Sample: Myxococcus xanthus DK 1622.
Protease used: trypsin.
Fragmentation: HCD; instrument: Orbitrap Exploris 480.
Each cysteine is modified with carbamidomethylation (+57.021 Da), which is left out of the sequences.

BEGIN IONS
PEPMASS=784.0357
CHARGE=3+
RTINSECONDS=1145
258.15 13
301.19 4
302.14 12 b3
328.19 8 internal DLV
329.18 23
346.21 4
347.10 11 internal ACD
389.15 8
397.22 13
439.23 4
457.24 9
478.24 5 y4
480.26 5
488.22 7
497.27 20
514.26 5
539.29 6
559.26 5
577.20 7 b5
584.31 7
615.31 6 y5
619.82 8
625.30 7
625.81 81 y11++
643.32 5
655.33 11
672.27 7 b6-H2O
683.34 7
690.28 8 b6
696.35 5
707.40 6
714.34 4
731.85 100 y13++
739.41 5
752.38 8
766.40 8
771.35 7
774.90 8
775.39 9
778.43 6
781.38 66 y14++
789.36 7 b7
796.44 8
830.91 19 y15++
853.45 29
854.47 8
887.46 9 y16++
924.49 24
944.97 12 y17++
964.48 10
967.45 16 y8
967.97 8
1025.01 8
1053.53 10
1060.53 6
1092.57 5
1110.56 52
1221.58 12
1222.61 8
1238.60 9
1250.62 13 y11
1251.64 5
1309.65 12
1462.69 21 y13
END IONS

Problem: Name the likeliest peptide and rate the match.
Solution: TEACDLVVPDPSVSQHHATMR
Chance of being right: 0.99
Close rivals: none close

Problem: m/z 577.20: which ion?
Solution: Peak m/z 577.20 -> b5: the first 5 residues (TEACD), charge 1+.

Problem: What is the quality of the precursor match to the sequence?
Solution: The computed m/z is 784.0353; the error is therefore +0.5 ppm.

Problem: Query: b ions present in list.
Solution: b3, b5, b6 and b7.

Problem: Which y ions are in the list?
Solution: y4, y5, y8, y11, y13, y14, y15, y16 and y17.